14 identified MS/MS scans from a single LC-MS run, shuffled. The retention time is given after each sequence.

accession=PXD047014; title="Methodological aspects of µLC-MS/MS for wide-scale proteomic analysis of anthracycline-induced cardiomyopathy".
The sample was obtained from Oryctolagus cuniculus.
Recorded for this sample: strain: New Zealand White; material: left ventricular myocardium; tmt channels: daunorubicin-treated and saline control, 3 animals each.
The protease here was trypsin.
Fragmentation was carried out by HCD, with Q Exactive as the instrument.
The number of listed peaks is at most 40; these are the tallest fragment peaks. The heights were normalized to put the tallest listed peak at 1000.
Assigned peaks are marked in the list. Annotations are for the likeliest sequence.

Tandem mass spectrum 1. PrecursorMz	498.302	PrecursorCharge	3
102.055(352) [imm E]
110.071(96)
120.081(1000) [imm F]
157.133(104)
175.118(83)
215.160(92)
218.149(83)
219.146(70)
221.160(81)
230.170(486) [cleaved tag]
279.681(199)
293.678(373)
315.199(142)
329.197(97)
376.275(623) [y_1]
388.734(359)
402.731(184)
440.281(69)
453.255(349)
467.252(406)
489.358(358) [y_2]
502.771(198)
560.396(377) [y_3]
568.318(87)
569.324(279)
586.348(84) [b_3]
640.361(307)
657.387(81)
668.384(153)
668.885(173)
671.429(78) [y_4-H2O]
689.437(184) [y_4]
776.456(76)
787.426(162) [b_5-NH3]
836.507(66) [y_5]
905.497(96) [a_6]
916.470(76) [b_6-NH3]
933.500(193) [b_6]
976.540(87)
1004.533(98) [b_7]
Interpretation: [TMT6plex]-INEAFEALK[TMT6plex]
Probability correct: 90%
RT: 50.5 min

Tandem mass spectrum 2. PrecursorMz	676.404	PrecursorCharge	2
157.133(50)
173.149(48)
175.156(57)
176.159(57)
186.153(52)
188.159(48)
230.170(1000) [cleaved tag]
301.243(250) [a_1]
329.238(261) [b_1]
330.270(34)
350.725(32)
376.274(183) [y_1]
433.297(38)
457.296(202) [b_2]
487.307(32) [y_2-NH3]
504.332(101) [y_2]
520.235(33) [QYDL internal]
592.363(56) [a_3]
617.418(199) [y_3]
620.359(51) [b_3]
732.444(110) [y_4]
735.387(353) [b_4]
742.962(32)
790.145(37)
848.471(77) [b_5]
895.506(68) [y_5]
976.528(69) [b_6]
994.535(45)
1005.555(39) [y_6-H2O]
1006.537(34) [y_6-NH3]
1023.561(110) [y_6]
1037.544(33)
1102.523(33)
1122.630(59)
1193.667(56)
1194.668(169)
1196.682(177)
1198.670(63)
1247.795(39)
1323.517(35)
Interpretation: [TMT6plex]-VQYDLQK[TMT6plex]
Probability correct: 99%
RT: 49.9 min

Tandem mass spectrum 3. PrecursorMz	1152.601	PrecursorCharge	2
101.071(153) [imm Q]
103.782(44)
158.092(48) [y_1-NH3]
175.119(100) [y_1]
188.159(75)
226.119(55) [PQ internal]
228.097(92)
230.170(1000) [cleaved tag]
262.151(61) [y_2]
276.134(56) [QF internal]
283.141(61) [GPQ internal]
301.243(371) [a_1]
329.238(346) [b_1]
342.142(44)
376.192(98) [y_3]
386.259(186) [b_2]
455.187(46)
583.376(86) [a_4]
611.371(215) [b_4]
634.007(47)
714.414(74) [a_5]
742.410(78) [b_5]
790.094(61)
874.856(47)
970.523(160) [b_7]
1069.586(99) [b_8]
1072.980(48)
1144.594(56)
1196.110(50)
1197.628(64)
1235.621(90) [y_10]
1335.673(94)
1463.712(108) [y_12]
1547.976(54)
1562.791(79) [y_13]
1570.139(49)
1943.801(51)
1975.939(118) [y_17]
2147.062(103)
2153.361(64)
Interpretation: [TMT6plex]-VGPQMVEVQSQQFQINSR
Probability correct: 99%
RT: 64.9 min

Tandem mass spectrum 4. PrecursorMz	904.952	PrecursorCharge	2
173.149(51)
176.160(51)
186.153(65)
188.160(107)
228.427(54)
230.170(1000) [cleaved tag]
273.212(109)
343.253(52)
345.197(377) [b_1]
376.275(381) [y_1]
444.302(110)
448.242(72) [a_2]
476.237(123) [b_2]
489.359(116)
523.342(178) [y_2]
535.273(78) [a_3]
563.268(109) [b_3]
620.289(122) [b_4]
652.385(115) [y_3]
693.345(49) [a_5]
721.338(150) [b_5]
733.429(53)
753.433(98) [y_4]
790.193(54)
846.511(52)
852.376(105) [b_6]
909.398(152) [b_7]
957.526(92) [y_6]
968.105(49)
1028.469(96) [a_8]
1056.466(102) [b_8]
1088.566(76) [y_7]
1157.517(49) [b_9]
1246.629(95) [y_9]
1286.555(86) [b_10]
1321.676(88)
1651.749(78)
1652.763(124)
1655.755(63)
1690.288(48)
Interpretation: [TMT6plex]-DMSGTMGFTEFK[TMT6plex]
Probability correct: 99%
RT: 69.4 min

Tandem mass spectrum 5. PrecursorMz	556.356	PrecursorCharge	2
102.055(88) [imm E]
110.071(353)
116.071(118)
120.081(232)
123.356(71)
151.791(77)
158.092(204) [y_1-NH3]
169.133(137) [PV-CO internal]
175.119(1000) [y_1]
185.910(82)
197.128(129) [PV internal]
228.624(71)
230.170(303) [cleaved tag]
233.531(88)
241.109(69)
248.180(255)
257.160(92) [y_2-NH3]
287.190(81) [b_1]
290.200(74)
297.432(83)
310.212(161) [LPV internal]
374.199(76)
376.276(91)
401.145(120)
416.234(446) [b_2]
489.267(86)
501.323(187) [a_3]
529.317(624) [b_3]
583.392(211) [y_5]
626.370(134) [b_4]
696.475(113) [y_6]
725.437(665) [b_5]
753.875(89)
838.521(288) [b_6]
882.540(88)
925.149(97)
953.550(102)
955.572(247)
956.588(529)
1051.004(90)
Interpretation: [TMT6plex]-GELPVLVR
Probability correct: 99%
RT: 61.4 min

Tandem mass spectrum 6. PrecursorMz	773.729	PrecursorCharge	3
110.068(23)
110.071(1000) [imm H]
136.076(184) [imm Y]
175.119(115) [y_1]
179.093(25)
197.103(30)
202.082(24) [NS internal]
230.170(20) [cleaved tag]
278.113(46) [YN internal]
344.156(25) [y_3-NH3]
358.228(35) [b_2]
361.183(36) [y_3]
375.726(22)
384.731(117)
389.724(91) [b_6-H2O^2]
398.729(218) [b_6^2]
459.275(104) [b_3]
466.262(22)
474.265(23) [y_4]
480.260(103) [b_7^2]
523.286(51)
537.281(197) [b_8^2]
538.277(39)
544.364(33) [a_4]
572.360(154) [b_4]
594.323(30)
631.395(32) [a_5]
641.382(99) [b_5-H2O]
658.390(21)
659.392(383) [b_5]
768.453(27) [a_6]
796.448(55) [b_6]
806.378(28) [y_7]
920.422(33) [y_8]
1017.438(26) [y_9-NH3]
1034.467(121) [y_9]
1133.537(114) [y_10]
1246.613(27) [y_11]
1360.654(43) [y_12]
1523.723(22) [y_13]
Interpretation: [TMT6plex]-GATLSHYNIVNNSNMIGER
Probability correct: 99%
RT: 55.6 min

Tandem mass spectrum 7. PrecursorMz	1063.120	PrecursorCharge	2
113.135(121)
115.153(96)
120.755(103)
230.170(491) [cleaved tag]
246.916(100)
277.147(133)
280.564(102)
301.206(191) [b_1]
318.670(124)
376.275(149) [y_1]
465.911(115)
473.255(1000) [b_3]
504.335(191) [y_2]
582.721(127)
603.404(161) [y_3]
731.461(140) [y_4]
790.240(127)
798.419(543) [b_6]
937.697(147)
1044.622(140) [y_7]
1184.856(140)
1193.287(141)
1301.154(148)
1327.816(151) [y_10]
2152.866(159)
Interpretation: [TMT6plex]-AGDPLDLVALAEQVQK[TMT6plex]
Probability correct: 99%
RT: 85.7 min

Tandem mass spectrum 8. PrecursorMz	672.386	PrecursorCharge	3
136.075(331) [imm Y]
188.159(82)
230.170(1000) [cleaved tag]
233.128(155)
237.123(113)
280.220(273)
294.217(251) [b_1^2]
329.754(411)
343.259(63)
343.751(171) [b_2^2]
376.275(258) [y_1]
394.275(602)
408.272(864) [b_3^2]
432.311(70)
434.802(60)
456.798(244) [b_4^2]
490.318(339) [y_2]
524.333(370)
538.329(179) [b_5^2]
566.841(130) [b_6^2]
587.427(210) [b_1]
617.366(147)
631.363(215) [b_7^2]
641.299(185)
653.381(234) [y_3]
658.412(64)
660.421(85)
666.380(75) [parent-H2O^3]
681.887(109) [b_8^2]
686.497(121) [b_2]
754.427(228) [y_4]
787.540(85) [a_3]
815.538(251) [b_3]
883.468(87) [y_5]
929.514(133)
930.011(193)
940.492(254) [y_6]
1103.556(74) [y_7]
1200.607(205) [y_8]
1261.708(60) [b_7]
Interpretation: [TMT6plex]-K[TMT6plex]VEPYGETYNK[TMT6plex]
Probability correct: 99%
RT: 45.7 min

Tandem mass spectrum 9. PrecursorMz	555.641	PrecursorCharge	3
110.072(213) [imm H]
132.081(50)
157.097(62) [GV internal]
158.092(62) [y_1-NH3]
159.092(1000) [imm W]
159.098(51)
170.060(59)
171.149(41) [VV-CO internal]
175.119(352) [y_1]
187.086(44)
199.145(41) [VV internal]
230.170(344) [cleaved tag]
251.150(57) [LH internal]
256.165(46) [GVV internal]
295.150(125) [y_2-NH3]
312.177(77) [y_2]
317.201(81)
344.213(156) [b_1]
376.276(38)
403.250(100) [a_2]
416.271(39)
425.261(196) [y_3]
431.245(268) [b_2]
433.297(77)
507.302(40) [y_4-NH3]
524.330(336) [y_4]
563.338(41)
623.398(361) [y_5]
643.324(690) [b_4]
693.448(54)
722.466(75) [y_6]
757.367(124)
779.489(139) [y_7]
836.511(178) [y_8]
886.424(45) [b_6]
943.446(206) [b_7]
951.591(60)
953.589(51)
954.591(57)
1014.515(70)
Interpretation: [TMT6plex]-NSPDWGGVVVLHR
Probability correct: 99%
RT: 57.9 min

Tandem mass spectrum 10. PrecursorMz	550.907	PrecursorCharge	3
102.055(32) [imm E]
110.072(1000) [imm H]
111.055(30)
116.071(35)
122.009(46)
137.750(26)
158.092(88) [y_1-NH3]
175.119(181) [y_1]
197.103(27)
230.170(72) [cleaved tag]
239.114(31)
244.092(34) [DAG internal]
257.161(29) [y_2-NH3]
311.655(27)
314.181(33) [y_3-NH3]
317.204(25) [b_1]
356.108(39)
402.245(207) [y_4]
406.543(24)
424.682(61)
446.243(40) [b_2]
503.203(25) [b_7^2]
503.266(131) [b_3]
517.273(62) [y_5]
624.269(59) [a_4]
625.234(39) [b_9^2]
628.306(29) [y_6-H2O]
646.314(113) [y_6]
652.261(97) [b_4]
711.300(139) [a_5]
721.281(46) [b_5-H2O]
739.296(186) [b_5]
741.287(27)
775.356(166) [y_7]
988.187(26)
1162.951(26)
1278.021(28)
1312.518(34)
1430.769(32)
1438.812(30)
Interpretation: [TMT6plex]-SEGC[Methylthio]SHEEDAGVR
Probability correct: 99%
RT: 26.5 min

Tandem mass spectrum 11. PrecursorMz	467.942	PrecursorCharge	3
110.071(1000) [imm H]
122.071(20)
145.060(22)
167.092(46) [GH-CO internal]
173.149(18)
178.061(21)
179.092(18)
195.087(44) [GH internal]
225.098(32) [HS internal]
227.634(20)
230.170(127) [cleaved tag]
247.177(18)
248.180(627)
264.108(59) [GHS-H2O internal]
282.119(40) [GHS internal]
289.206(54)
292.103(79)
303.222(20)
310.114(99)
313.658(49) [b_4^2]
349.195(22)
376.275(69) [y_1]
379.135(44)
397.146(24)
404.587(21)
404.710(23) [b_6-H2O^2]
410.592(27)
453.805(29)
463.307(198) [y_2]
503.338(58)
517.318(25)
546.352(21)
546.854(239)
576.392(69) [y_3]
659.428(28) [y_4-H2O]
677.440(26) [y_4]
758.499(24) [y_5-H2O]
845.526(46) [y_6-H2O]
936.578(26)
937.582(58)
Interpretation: [TMT6plex]-DGHSVTLSK[TMT6plex]
Probability correct: 99%
RT: 34.3 min

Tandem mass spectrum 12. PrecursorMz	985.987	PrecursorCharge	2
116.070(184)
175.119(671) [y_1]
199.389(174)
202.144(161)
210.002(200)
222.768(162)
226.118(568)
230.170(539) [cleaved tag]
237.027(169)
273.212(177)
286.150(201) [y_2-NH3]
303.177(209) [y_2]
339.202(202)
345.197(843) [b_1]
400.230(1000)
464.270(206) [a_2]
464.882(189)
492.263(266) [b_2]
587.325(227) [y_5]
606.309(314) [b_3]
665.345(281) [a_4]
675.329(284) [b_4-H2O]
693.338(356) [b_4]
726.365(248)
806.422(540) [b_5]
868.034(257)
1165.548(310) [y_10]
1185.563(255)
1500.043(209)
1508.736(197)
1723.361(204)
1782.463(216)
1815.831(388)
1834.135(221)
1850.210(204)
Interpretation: [TMT6plex]-DFNSIIQTC[Methylthio]SGNIQR
Probability correct: 99%
RT: 80.1 min

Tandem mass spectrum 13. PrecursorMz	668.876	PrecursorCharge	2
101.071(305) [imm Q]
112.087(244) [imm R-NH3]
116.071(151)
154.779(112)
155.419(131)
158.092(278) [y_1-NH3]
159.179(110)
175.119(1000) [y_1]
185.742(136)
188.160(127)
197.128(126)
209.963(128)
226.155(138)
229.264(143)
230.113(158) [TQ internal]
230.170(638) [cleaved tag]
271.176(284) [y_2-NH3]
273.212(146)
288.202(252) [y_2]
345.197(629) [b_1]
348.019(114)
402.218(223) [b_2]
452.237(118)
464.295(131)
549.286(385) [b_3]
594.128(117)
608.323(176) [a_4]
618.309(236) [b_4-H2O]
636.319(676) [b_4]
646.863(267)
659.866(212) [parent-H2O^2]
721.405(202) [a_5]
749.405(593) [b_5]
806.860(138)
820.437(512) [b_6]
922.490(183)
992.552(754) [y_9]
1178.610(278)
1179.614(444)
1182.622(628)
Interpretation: [TMT6plex]-DGFSLATQLR
Probability correct: 99%
RT: 60.8 min

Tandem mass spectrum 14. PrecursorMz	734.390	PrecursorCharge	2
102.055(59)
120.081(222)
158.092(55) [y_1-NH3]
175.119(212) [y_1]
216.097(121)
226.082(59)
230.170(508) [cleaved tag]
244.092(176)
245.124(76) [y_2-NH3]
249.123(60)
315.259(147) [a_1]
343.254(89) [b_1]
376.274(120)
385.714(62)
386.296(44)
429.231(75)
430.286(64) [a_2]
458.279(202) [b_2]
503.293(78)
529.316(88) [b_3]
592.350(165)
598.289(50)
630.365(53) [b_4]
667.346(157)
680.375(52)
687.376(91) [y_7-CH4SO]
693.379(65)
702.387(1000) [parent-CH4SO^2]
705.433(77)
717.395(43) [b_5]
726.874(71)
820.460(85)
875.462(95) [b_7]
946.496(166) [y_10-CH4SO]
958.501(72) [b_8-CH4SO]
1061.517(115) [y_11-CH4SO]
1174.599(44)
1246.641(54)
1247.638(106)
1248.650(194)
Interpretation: [TMT6plex]-IDATSASM[Oxidation]LASR
Probability correct: 99%
RT: 45.6 min